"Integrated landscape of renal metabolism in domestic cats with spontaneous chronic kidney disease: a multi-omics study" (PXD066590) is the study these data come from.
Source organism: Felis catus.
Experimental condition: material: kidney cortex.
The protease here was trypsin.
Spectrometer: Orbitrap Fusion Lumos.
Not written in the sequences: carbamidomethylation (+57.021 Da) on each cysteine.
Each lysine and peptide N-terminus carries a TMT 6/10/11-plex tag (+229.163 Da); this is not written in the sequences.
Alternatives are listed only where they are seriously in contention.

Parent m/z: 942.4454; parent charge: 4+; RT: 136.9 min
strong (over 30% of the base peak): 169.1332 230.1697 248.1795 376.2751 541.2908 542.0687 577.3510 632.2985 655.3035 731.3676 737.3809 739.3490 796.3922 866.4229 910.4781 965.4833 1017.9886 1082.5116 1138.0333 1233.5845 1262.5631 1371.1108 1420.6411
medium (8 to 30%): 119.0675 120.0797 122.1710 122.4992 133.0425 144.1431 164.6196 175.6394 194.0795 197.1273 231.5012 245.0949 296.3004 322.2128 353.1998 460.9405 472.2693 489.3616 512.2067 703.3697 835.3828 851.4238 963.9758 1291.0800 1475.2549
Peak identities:
ion	m/z
F immonium	120.0797
C(cam) immonium	133.0425
int(VP-CO)	169.1332
int(VP)	197.1273
whole tag	230.1697
b3	472.2693
b4	632.2985
a5	703.3697
b5	731.3676
y13^2+	796.3922
y14-H2O^2+	851.4238
y17^2+	1017.9886
y18^2+	1082.5116
y19-NH3^2+	1138.0333
y21^2+	1233.5845
y22^2+	1291.0800
y23^2+	1371.1108
y24^2+	1420.6411
Ranking:
1) GGQCVPVVCDSSQESEVQSLFEQVDREQQGR (probable)
Elemental formula: C151[13C]4H249N46[15N]O58S2; Explained intensity: 43%; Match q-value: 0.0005; Protein's organism: Felis catus